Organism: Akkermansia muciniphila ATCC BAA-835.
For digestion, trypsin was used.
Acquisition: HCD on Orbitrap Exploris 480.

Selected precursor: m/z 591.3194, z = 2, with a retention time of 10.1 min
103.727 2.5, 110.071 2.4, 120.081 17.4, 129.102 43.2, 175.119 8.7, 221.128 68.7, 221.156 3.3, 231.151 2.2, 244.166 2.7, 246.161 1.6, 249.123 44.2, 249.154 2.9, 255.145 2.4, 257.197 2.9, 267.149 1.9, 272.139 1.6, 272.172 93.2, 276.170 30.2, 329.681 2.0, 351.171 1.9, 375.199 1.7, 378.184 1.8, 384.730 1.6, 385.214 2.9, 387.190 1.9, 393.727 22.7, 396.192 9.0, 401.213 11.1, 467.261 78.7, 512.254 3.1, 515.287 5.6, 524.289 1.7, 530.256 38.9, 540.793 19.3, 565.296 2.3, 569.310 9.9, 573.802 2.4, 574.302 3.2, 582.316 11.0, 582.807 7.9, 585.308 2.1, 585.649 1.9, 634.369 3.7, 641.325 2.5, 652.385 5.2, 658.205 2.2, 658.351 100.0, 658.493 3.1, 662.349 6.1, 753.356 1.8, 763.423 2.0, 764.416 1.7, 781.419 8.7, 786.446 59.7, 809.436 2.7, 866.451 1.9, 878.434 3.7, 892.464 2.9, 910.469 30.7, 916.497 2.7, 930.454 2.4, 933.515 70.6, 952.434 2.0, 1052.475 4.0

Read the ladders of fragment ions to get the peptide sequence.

For the precursor at m/z 591.3194 in charge state 2+, the neutral mass is 1180.624 Da.

y-ion ladder, read starting at the C-terminus, from H2O plus a proton (19.018):
y1 175.119: +156.101 = R
y2 272.172: +97.053 = P
y3 401.213: +129.041 = E
y4 530.256: +129.043 = E
y5 658.351: +128.095 = K
y6 786.446: +128.095 = K
y7 933.515: +147.069 = F
Subtracting the last y ion from MH+: 248.12 = a gap that fits F + T (order open)

b ions in order from the N-terminus, measured from a proton (1.007):
b2 249.123: +248.116 = a gap that fits F + T (order open)
b3 396.192: +147.069 = F
b4 524.289: +128.097 = K
b5 652.385: +128.096 = K
b6 781.419: +129.034 = E
b7 910.469: +129.050 = E
Gap between the last b ion and the whole peptide (MH+, less water): 253.15 = a gap that fits P + R (order open)

Together the steps give <gap 248.116>FKKEEPR, with each open stretch written as its mass.

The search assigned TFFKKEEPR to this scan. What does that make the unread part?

248.116 = TF (calculated 248.116)
Total: 1180.624 Da calculated, 1180.624 Da from the precursor.

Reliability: 99%
Fragment annotation:
ion	m/z
imm F	120.081
y1	175.119
a2	221.128
b2	249.123
y2-NH3	255.145
internal KK	257.197
y2	272.172
internal FK	276.170
y5^2+	329.681
b3-H2O	378.184
y6-NH3^2+	385.214
internal KEE	387.190
y6^2+	393.727
b3	396.192
y3	401.213
y7^2+	467.261
b4	524.289
y4	530.256
y8^2+	540.793
precursor-H2O^2+	582.316
precursor-NH3^2+	582.807
b5-H2O	634.369
y5-NH3	641.325
b5	652.385
y5	658.351
b6	781.419
y6	786.446
b7-H2O	892.464
b7	910.469
y7	933.515